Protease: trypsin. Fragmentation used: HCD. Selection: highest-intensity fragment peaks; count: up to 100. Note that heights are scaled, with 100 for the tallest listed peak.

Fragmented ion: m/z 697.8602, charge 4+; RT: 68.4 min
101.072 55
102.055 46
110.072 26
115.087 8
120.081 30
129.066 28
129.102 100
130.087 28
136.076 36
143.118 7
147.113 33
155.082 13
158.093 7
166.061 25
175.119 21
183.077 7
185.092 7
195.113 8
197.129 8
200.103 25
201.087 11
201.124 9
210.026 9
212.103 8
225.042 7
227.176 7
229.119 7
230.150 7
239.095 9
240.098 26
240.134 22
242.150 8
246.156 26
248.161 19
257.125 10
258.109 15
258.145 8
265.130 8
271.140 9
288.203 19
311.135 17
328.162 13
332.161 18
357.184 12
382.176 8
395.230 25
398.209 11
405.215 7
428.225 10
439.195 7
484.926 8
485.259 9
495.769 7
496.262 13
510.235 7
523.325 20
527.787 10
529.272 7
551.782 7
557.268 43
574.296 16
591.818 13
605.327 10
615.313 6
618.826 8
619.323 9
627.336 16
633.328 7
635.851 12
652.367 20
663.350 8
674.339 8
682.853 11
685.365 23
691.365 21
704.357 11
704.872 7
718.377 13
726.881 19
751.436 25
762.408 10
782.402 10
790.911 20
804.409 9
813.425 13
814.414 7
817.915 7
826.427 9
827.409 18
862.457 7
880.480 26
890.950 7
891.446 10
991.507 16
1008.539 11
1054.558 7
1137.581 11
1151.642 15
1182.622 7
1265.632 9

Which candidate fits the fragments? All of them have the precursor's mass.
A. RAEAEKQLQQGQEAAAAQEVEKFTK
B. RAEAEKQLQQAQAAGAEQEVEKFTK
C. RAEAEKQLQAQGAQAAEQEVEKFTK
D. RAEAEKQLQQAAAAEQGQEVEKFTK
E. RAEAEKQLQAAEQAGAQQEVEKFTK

Result: B, RAEAEKQLQQAQAAGAEQEVEKFTK.

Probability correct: 0.99
Fragment matches:
y1-H2O 129.102
immonium Q 101.072
immonium E 102.055
b5 557.268
y1 147.113
immonium F 120.081
internal AG 129.066
y1-NH3 130.087
internal EQ-H2O 240.098
y7 880.480
y3 395.230
y6 751.436
internal QA 200.103
b6 685.365
internal EK-H2O 240.134
b12++ 691.365
y4 523.325
y5 652.367
b15++ 790.911
y2 248.161
b13++ 726.881
b11++ 627.336
y8-NH3 991.507
internal EQ 258.109
b10++ 591.818
b13-NH3++ 718.377
internal QQA 328.162
b7 813.425
y8-NH3++ 496.262
b3 357.184
y8 1008.539
b12-NH3++ 682.853
b7-H2O++ 398.209
y13++ 704.357
internal AE 201.087
y9 1137.581
internal QQ 257.125
b4 428.225
b17++ iso1 891.446
b9++ 527.787
b14++ 762.408
b15-NH3++ 782.402
b13+++ iso1 485.259
internal AQA 271.140
y11 1265.632
internal EV-CO 201.124
b11-NH3++ iso1 619.323
b16++ 826.427
b11-NH3++ 618.826
b13+++ 484.926
internal QL 242.150
internal EK 258.145
internal EKF 405.215
y11++ 633.328
b17++ 890.950
y2-H2O 230.150
y8-H2O++ 495.769
b16-NH3++ 817.915
internal AE-H2O 183.077
a5 529.272
b9 1054.558
internal EV 229.119
b10 1182.622